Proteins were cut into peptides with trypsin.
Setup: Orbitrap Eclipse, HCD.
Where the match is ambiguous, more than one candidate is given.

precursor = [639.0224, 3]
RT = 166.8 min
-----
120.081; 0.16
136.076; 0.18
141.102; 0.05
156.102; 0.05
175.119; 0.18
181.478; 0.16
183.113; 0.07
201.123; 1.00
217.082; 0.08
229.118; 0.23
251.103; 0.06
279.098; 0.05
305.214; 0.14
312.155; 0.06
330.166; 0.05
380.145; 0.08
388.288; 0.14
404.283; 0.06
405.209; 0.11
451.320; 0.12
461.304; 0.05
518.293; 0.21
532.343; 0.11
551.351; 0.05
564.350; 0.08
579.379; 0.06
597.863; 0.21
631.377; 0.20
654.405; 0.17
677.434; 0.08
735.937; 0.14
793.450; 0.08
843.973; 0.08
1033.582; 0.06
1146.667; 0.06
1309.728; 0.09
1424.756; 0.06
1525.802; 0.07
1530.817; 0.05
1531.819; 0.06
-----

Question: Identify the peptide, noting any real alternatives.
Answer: DLTDYLMK(tmtpro)ILTER, probability 0.99

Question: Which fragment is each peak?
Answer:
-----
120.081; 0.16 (unknown)
136.076; 0.18 (imm. Y)
141.102; 0.05 (unknown)
156.102; 0.05 (unknown)
175.119; 0.18 (y1)
181.478; 0.16 (unknown)
183.113; 0.07 (unknown)
201.123; 1.00 (a2)
217.082; 0.08 (int TD)
229.118; 0.23 (b2)
251.103; 0.06 (int DY-CO)
279.098; 0.05 (int DY)
305.214; 0.14 (whole tag)
312.155; 0.06 (b3-H2O)
330.166; 0.05 (b3)
380.145; 0.08 (int TDY)
388.288; 0.14 (unknown)
404.283; 0.06 (unknown)
405.209; 0.11 (y3)
451.320; 0.12 (unknown)
461.304; 0.05 (unknown)
518.293; 0.21 (y4)
532.343; 0.11 (y6^2)
551.351; 0.05 (unknown)
564.350; 0.08 (int MK(tmtpro))
579.379; 0.06 (unknown)
597.863; 0.21 (y7^2)
631.377; 0.20 (y5)
654.405; 0.17 (y8^2)
677.434; 0.08 (int LMK(tmtpro))
735.937; 0.14 (y9^2)
793.450; 0.08 (y10^2)
843.973; 0.08 (y11^2)
1033.582; 0.06 (unknown)
1146.667; 0.06 (unknown)
1309.728; 0.09 (unknown)
1424.756; 0.06 (unknown)
1525.802; 0.07 (unknown)
1530.817; 0.05 (unknown)
1531.819; 0.06 (unknown)
-----

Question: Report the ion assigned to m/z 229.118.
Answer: The identity of the m/z 229.118 peak is b2: the first 2 residues (DL), charge 1+.

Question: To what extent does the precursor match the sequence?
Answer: Since the calculated m/z is 639.0225, the error works out to -0.2 ppm.